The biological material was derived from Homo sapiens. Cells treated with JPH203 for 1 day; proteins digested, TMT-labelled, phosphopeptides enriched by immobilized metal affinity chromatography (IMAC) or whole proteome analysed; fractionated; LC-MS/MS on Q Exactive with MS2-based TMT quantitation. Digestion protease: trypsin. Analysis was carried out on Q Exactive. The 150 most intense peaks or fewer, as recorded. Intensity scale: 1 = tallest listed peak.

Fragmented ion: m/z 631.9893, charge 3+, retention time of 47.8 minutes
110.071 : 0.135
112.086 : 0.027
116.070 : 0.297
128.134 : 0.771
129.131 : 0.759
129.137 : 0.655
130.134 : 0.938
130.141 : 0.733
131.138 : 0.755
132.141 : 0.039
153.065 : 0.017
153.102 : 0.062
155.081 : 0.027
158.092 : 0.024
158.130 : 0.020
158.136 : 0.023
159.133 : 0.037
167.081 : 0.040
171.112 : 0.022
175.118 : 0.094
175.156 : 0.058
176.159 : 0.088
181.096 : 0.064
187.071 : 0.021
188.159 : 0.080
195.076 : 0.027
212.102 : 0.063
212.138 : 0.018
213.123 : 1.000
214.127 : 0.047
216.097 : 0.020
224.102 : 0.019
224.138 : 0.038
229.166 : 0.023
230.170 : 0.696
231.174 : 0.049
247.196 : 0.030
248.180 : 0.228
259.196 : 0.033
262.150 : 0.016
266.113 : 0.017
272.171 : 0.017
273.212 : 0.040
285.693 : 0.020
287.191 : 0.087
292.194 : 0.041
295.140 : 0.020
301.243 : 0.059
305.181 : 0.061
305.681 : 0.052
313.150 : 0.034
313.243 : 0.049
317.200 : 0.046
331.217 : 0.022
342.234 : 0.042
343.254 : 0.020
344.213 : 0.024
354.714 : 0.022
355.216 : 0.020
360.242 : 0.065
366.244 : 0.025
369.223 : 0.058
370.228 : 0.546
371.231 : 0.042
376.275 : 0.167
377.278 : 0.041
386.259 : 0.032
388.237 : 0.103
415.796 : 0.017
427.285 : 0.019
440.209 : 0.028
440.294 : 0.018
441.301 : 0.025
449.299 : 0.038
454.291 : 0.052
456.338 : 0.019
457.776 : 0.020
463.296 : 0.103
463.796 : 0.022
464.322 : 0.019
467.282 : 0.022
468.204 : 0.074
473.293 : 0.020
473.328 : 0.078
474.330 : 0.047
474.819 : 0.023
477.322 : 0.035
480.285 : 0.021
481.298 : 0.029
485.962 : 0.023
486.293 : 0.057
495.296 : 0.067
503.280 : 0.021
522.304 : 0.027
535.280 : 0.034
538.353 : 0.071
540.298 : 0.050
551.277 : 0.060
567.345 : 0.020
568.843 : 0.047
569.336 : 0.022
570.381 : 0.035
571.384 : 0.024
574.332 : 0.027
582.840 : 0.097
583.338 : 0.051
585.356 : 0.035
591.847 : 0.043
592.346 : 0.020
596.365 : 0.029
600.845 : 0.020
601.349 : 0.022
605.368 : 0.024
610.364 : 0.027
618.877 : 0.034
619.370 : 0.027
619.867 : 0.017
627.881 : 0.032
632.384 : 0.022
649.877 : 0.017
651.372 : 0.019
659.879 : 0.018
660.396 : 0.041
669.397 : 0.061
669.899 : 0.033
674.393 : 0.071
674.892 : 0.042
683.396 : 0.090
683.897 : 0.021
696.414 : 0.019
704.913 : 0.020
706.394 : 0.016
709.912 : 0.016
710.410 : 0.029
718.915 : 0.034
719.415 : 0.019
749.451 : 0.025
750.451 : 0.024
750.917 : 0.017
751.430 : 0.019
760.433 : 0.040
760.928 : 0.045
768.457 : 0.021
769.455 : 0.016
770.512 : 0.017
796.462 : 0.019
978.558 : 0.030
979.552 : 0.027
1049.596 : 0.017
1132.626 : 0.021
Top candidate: (tmt)-GT(ph)PM(ox)K(tmt)PNTQATPP - 55%; (tmt)-GTPM(ox)K(tmt)PNTQAT(ph)PP - 40%; (tmt)-GTPM(ox)K(tmt)PNT(ph)QATPP - 5%
Positional isomers that this scan does not fully resolve.
Protein's organism: Homo sapiens
Precursor neutral mass: 1892.946 Da
Ion assignments for the first candidate:
ion	m/z
y1	116.07
reporter ion	128.13
reporter ion	129.13
reporter ion	129.14
reporter ion	130.13
reporter ion	130.14
reporter ion	131.14
reporter ion 13C	132.14
y2	213.12
y2 13C	214.13
tag ion	230.17
tag ion 13C	231.17
a1	259.20
b1	287.19
int PNT-H2O	295.14
int PNT	313.15
b2-H3PO4	370.23
b2-H3PO4 13C	371.23
a2	440.21
b3-H3PO4	467.28
b2	468.20
b5-H3PO4^2+	486.29
b5^2+	535.28
b9-H3PO4^2+	706.39